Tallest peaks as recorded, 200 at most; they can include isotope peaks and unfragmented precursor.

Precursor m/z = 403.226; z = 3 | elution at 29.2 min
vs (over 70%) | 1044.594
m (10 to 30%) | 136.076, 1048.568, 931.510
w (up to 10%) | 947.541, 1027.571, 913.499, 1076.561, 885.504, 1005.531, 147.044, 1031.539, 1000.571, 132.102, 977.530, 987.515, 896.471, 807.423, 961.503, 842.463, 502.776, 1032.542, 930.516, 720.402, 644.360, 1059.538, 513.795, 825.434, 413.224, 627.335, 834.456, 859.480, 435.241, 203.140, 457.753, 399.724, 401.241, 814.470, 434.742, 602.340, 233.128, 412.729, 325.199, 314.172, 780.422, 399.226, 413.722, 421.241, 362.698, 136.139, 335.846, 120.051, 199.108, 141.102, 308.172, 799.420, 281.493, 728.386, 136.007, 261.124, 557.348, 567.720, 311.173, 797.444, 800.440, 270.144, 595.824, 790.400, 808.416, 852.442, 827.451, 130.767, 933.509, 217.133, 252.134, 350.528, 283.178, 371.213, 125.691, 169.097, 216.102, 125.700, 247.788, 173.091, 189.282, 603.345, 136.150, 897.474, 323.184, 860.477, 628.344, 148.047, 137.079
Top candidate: YPARYRPTAL (high)
Modified residues: none
Theoretical neutral mass: 1206.6509 Da
Bonds covered: 6 of 9
Measured neutral mass: 1206.656 Da
Stretches of unproven order: A3-R4, Y5-R6, P7-T8
Fragment matches:
| m/z | ion |
|---|---|
| 132.10 | y1 |
| 203.14 | y2 |
| 401.24 | y4 |
| 720.40 | y6 |
| 947.54 | y8 |
| 1044.59 | y9 |
| 261.12 | b2 |
| 807.42 | b6 |
| 1005.53 | b8 |
| 1076.56 | b9 |
| 859.48 | y7-NH3 |
| 930.52 | y8-NH3 |
| 1027.57 | y9-NH3 |
| 513.80 | y9-H2O²⁺ |
| 790.40 | b6-NH3 |
| 987.52 | b8-H2O |
| 1059.54 | b9-NH3 |
| 233.13 | a2 |
| 977.53 | a8 |
| 1048.57 | a9 |
| 141.10 | internal-PA-CO |
| 169.10 | internal-PA |
| 173.09 | internal-TA |
| 199.11 | internal-PT |
| 252.13 | internal-PTA-H2O |
| 270.14 | internal-PTA |
| 325.20 | internal-PAR |
| 644.36 | internal-PARYR |
| 136.08 | Imm-Y |
| 137.08 | Imm-Y M+1 |
| 860.48 | y7-NH3 M+1 |

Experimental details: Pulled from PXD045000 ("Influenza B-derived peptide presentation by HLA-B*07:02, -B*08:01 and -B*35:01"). Species of origin: Homo sapiens. Recorded for this sample: strain: C1R.B*07:02; material: B-lymphoblastoid cells; genotype: transfected with HLA-B*07:02; treatment: uninfected; extract: HLA class I peptides immunopurified with W6/32 antibody; fraction: pool 4. The peptides went into the measurement without being digested by a protease. Recorded on Q Exactive.